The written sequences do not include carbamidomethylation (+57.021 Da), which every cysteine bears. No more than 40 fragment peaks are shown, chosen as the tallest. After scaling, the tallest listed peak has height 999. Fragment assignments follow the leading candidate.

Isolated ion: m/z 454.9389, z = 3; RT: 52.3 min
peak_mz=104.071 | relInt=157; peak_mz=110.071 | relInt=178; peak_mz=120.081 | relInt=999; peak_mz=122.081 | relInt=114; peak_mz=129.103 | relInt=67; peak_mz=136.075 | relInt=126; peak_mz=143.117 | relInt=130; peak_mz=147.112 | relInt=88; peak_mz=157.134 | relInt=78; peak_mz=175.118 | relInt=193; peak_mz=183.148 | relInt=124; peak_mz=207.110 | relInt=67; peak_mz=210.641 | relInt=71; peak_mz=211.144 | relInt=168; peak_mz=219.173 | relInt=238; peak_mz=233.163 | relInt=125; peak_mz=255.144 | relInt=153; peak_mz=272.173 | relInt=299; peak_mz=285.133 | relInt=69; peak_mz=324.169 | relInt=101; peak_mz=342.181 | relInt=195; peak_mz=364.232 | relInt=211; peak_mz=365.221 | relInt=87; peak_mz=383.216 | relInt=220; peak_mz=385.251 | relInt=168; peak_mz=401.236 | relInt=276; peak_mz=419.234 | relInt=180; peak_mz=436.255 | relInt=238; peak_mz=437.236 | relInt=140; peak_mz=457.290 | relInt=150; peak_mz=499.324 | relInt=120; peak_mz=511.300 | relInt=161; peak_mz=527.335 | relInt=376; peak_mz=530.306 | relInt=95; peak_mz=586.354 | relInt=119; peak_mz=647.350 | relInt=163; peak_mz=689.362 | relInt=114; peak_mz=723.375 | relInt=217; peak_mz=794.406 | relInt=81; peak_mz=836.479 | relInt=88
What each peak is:
  110.071 immonium H
  120.081 immonium F
  175.118 y1
  183.148 int. LP-CO
  211.144 int. LP
  255.144 y2-NH3
  272.173 y2
  285.133 int. HF
  364.232 b3
  385.251 y3
  511.300 b4
  527.335 y5
  723.375 b6
  836.479 b7
Candidate: LLHFPDLAALPR, confident, 99%
Calculated mass: 1361.7820 Da | Mass error: +9.5 ppm | Cleavages seen: 7 of 11 | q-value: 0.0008 | From protein: Transforming growth factor beta activator LRRC32 (LRRC32, Q14392) | Taxon: Homo sapiens | Neutral mass: 1361.795 Da | Order taken from the database: L1-H3, P5-D6

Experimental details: Sample from Homo sapiens. Digest: trypsin. The spectra come from Q Exactive HF, and fragmentation was by HCD.